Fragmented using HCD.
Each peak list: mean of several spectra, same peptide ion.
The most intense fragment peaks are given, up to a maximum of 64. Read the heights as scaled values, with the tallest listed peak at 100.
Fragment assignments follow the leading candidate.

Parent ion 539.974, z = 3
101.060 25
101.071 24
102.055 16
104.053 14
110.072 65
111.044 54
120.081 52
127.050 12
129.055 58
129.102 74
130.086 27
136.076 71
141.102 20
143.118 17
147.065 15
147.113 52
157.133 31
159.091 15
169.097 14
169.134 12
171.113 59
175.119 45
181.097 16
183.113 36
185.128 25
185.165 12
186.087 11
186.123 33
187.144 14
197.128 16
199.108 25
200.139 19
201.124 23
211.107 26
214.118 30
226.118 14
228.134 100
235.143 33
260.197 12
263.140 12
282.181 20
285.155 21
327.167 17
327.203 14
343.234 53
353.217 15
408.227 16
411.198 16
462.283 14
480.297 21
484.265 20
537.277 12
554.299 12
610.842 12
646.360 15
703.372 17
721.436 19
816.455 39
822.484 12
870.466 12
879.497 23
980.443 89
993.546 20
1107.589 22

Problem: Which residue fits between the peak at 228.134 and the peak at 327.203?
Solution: gap=99.069; residue=valine (V); residue mass=99.068

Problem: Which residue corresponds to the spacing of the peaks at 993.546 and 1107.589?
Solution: The observed gap, 114.043, agrees with the residue mass of asparagine (N), 114.043.

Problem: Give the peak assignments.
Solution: b2 at 228.134, y1-H2O at 129.102, immonium H at 110.072, y3 at 343.234, y1 at 147.113, y1-NH3 at 130.086, b2-NH3 at 211.107, immonium Q at 101.071, y8 at 879.497, y10 at 1107.589, NVA internal at 285.155, y4 at 480.297, y9 at 993.546, y6 at 721.436, a2 at 200.139, y12++ at 646.360, b3 at 327.203, y4-H2O at 462.283, y7 at 822.484, y10++ at 554.299, y11++ at 610.842

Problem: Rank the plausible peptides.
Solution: INVALNNGTLQHPVK (99%)